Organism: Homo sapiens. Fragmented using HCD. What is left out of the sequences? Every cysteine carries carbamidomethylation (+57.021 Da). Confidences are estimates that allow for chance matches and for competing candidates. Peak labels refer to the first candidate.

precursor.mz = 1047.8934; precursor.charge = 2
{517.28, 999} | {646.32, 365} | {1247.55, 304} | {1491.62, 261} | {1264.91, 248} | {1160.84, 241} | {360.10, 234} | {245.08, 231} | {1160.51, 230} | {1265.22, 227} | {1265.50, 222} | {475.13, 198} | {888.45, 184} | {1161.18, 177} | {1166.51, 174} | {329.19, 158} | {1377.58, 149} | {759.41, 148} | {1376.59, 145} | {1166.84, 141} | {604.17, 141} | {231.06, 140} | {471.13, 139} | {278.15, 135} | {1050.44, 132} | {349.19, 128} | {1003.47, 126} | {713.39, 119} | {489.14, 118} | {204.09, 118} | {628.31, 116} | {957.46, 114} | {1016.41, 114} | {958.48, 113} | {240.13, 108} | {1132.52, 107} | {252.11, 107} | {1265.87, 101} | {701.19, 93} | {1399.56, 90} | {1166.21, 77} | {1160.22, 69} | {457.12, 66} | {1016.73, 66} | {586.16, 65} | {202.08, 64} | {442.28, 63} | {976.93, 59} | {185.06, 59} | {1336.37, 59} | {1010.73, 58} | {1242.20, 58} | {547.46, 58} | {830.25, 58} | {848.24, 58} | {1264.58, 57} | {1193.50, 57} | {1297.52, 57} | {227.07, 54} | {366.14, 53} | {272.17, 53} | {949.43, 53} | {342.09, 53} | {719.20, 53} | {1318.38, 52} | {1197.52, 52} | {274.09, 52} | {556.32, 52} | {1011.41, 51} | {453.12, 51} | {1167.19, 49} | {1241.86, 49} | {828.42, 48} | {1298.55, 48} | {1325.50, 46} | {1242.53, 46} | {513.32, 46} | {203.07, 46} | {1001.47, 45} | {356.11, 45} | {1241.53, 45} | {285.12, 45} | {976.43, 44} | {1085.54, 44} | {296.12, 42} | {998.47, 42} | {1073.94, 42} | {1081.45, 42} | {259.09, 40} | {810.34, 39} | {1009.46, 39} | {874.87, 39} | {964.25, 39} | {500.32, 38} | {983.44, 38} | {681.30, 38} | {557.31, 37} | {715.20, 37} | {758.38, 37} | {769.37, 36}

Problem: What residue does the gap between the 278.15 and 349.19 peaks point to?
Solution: The distance between the peaks is 71.04, which fits the residue mass of alanine (A), 71.04.

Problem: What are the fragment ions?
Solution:
  517.28 y5
  646.32 y6
  1247.55 y11
  1491.62 y13
  360.10 b3
  245.08 int DE
  475.13 b4
  888.45 y8
  1377.58 y12 13C
  759.41 y7
  1376.59 y12
  604.17 b5
  231.06 b2
  278.15 y2
  349.19 y3
  1003.47 y9
  489.14 int DEDE
  628.31 y6-H2O
  240.13 int PAA
  1132.52 y10
  701.19 b6-H2O
  457.12 b4-H2O
  586.16 b5-H2O
  1336.37 b11
  848.24 b7
  227.07 int DE-H2O
  342.09 b3-H2O
  719.20 b6
  1318.38 b11-H2O
  203.07 a2

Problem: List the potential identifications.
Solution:
1) DDEDEDEDEDEIEPAAMK: 99%

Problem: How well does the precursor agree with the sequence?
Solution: The expected m/z is 1047.8944, making the error -1.0 ppm.

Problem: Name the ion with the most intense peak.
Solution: mz=517.28; ion=y5; description=the last 5 residues (PAAMK), charge 1+